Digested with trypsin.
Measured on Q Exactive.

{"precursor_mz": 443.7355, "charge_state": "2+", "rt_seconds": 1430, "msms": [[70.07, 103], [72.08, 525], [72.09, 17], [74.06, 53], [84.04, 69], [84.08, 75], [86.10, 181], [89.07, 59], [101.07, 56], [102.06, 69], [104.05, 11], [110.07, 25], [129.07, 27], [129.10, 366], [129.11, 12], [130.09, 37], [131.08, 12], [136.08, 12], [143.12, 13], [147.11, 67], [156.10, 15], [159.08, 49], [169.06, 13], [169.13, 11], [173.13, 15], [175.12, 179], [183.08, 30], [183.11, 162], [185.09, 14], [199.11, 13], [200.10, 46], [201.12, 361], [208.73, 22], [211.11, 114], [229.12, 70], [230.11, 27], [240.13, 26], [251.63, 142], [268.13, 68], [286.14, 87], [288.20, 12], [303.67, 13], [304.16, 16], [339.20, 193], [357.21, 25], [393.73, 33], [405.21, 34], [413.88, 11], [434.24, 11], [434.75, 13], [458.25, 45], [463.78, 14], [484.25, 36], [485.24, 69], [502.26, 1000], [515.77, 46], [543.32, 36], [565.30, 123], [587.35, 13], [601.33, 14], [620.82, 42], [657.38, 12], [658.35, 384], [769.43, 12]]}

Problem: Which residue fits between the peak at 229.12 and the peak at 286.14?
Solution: Taking the difference yields 57.02, in agreement with glycine (G), residue mass 57.02.

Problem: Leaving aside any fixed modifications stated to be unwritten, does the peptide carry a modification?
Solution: No modifications to list.

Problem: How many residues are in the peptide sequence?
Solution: 8 residues.

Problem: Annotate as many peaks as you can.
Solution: Imm-P at 70.07, Imm-V at 72.08, Imm-T at 74.06, Imm-E-H2O at 84.04, a1 at 102.06, Imm-R at 129.11, y1 at 175.12, internal-PT at 199.11, a2 at 201.12, b2-H2O at 211.11, b2 at 229.12, y4++ at 251.63, b3-H2O at 268.13, b3 at 286.14, y2 at 304.16, y3 at 405.21, y4-H2O at 484.25, y4-NH3 at 485.24, y4 at 502.26, b6-H2O at 565.30, y5 at 601.33, y6 at 658.35

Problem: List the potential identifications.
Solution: EVGVPTER [0.99]

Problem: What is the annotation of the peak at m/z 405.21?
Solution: Assignment for m/z 405.21: y3, i.e. the last 3 residues (TER), charge 1+.

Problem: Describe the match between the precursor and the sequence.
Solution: The theoretical m/z is 443.7351, which gives an error of +1.0 ppm.